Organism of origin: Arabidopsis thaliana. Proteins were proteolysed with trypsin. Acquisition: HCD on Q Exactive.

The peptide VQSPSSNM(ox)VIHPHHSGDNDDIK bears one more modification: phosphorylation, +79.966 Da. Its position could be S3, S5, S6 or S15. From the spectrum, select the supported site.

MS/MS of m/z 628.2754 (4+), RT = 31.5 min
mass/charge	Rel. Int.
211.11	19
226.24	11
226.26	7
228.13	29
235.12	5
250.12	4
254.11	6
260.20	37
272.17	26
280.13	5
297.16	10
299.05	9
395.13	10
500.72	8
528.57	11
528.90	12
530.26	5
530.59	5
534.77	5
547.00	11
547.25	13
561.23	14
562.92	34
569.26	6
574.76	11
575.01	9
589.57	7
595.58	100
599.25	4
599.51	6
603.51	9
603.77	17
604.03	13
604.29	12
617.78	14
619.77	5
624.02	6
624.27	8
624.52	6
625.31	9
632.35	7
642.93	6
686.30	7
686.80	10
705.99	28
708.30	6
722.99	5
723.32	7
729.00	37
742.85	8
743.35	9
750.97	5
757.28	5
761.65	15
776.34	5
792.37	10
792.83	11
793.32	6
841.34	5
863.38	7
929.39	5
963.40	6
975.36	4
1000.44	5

Looking at b3 at 395.13 and y19^3+ at 705.99, the match is with S3, not with S5. Evidence: b3 at 395.13 and y19^3+ at 705.99. Fits S3. Does not fit S6. It is S3, and not S15, that fits b3 at 395.13, y11^2+ at 617.78 and y19^3+ at 705.99. S3 carries the modification: VQS(ph)PSSNM(ox)VIHPHHSGDNDDIK.

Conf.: 0.95
Ions assigned: b2-NH3 211.11 | b2 228.13 | y2 260.20 | b3-H3PO4 297.16 | b3 395.13 | y9^2+ 500.72 | y21^4+ 603.51 | y11^2+ 617.78 | precursor-NH3^4+ 624.02 | precursor-NH3^4+ M+1 624.27 | precursor-NH3^4+ M+2 624.52 | y12^2+ 686.30 | y12^2+ M+1 686.80 | y19^3+ 705.99 | y13^2+ 742.85 | y13^2+ M+1 743.35 | b20^3+ 750.97 | y20^3+ 761.65 | y7 776.34 | y8 863.38 | y9 1000.44